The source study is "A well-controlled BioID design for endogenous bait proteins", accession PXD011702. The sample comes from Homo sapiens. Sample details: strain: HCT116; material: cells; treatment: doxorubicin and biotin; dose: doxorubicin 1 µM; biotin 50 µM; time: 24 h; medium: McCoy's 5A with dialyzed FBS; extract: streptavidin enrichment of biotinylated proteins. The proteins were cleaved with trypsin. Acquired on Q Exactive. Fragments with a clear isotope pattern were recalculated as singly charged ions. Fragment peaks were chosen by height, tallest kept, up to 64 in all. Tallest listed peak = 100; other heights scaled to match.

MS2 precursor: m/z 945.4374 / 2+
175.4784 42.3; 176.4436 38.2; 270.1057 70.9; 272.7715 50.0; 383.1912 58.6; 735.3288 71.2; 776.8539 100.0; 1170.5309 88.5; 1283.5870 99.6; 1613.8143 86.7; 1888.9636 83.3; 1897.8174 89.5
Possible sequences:
  VPELEVEEETQVQEMT (toss-up)
Fragment annotation:
| m/z | ion |
|---|---|
| 1283.5870 | b11 |
| 735.3288 | y6 |